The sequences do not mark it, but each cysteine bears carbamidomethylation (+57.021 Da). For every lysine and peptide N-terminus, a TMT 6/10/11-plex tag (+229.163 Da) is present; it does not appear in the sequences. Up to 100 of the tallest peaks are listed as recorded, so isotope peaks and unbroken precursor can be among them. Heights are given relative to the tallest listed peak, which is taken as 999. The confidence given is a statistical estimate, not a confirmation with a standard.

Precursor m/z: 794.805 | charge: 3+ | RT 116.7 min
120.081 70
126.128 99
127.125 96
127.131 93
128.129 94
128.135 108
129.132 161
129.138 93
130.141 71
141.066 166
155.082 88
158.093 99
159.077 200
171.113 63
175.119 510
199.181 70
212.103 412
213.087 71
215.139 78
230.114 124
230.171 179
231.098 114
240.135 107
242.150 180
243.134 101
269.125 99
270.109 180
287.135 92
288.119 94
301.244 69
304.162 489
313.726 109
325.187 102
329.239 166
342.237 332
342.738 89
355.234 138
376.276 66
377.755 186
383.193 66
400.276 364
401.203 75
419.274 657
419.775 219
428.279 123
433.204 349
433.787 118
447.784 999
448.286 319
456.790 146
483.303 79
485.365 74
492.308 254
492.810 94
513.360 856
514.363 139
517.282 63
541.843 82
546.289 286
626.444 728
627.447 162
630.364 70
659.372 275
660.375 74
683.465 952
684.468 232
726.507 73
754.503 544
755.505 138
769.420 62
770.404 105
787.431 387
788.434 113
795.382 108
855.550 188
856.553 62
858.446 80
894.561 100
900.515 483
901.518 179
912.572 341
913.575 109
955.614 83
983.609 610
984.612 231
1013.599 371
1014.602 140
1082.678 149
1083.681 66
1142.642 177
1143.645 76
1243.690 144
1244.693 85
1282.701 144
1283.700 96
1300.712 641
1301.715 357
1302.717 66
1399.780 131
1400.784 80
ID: VAILGATGAVGTELLQILEER [good]
Mods: only the fixed ones | Elemental formula: C103[13C]4H185N26[15N]O33 | Monoisotopic mass: 2381.3733 Da | Matched intensity: 76% | Bond coverage: 20 of 20 | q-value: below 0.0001 | Protein: Aspartate-semialdehyde dehydrogenase (asd, Q31M41) | Taxon: Synechococcus elongatus | Precursor neutral mass: 2381.393 Da
Peak identities: reporter at 126.128, reporter at 127.125, reporter at 127.131, reporter at 128.129, reporter at 128.135, reporter at 129.132, reporter at 129.138, reporter at 130.141, int. TG-H2O at 141.066, y1-NH3 at 158.093, int. TG at 159.077, int. LG at 171.113, y1 at 175.119, int. GAT-H2O at 212.103, int. TE-H2O at 213.087, int. EL-CO at 215.139, int. GAT at 230.114, intact tag at 230.171, int. TE at 231.098, int. LQ at 242.150, int. EL at 243.134, int. GTE-H2O at 270.109, y2-NH3 at 287.135, int. GTE at 288.119, a1 at 301.244, y2 at 304.162, b1 at 329.239, int. LLQ at 355.234, b2 at 400.276, int. GTEL at 401.203, y3 at 433.204, a3 at 485.365, b3 at 513.360, b3 isotope at 514.363, y4 at 546.289, b4 at 626.444, b4 isotope at 627.447, y5 at 659.372, y5 isotope at 660.375, b5 at 683.465, b5 isotope at 684.468, a6 at 726.507, b6 at 754.503, b6 isotope at 755.505, y6-H2O at 769.420, y6-NH3 at 770.404, y6 at 787.431, y6 isotope at 788.434, b7 at 855.550, b7 isotope at 856.553, b8-H2O at 894.561, y7 at 900.515, y7 isotope at 901.518, b8 at 912.572, b8 isotope at 913.575, a9 at 955.614, b9 at 983.609, b9 isotope at 984.612, y8 at 1013.599, y8 isotope at 1014.602, b10 at 1082.678, b10 isotope at 1083.681, y9 at 1142.642, y9 isotope at 1143.645, y10 at 1243.690, y10 isotope at 1244.693, y11-H2O at 1282.701, y11-H2O isotope at 1283.700, y11 at 1300.712, y11 isotope at 1301.715, y11 2nd isotope at 1302.717, y12 at 1399.780, y12 isotope at 1400.784

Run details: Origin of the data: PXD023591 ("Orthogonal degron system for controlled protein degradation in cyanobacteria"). Taxon: Synechococcus elongatus PCC 7942 = FACHB-805. The study installs and optimizes an orthogonal degron system for inducible, controlled protein degradation in the cyanobacterium Synechococcus elongatus PCC 7942. Proteome-wide effects were assessed by TMT-labelled quantitative proteomics comparing uninduced cultures with cultures induced for 2 h and 4 h, three replicates each, all multiplexed in one run. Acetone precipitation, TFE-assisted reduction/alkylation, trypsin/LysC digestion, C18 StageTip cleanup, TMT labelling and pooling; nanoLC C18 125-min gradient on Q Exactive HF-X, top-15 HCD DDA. Experimental condition: strain: PCC 7942; method: TMT labelling, nanoLC-MS/MS Q Exactive HF-X, HCD DDA; mixed conditions: uninduced, 2 h induced, 4 h induced degron system (3 replicates each). Proteins were digested with trypsin.